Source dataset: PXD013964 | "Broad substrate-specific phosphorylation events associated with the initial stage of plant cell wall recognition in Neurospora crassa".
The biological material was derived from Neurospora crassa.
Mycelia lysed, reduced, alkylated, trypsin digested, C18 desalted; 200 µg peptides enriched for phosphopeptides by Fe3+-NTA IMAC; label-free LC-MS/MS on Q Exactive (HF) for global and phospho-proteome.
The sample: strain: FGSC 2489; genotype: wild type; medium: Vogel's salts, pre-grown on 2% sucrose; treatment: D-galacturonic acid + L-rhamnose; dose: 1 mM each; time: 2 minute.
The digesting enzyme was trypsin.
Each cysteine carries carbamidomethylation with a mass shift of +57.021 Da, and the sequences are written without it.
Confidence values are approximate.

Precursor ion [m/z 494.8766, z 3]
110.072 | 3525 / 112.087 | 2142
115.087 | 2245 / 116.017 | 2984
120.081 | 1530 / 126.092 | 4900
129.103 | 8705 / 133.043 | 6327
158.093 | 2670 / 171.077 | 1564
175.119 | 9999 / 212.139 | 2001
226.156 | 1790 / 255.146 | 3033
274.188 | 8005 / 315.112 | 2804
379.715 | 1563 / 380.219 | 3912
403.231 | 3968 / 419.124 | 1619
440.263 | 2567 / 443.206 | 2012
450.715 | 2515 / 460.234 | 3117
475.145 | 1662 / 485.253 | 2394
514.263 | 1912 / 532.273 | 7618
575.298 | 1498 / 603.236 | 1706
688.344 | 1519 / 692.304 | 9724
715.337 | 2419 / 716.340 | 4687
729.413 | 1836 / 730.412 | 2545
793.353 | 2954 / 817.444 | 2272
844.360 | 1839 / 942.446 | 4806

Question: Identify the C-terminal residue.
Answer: Arginine (R).

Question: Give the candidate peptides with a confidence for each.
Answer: KPGCCSTCEEVR [firm]

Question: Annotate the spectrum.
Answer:
- 175.119: y1
- 692.304: y5
- 274.188: y2
- 532.273: y4
- 133.043: C(cam) immonium
- 403.231: y3
- 793.353: y6
- 315.112: PGC internal
- 158.093: y1-NH3
- 112.087: R-NH3 immonium
- 443.206: b4
- 514.263: y4-H2O
- 226.156: b2
- 603.236: b5
- 475.145: PGCC internal
- 419.124: CEE internal

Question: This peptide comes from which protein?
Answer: Endoplasmic reticulum-Golgi intermediate compartment protein (NCU08607, Q7SFL1), residues 154 to 165.